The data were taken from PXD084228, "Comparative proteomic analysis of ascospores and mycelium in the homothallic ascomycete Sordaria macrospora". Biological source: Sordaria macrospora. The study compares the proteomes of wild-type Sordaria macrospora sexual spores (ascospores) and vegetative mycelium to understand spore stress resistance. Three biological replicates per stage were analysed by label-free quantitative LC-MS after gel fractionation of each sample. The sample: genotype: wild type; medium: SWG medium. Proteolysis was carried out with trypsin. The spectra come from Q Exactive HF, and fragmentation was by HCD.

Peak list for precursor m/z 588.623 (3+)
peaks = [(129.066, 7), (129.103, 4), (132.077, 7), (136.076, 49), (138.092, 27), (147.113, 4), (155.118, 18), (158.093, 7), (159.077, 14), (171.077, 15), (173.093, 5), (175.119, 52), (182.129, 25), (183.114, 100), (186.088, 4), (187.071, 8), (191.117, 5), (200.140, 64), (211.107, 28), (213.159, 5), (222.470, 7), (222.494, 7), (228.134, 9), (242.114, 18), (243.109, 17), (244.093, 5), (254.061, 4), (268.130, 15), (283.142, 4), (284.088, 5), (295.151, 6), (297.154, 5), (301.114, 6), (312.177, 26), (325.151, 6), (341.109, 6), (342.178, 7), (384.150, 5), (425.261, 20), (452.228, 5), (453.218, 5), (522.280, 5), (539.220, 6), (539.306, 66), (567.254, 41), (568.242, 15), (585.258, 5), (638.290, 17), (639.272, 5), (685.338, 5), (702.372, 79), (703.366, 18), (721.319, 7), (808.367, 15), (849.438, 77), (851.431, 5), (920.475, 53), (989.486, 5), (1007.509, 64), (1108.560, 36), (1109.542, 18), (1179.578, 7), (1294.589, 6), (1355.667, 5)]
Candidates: {"QVGGQDATSAFYNLHR": 0.99}
Modified residues: none
Chemical formula: C76H114N24O25
Calculated monoisotopic mass: 1762.8387 Da
Bonds covered: 12 of 15
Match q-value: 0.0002
Source protein: Cytochrome b5 heme-binding domain-containing protein (SMACR_05553, A0A8S9A050)
Taxon: Sordaria macrospora
Observed mass: 1762.847 Da
Residues the ladder does not order: Q1-V2, Q5-D6
Fragment assignments:
136.076,immonium Y
158.093,y1-NH3
159.077,int. SA
173.093,int. AT
175.119,y1
186.088,int. GQ
187.071,int. DA
200.140,a2
211.107,b2-NH3
228.134,b2
243.109,int. GGQ
244.093,int. QD
268.130,b3-NH3
295.151,y2-NH3
301.114,int. GQD
312.177,y2
325.151,b4-NH3
342.178,b4
425.261,y3
452.228,b5-H2O
522.280,y4-NH3
539.306,y4
567.254,b6-H2O
568.242,b6-NH3
585.258,b6
638.290,b7-H2O
639.272,b7-NH3
685.338,y5-NH3
702.372,y5
849.438,y6
920.475,y7
989.486,y8-H2O
1007.509,y8
1108.560,y9
1179.578,y10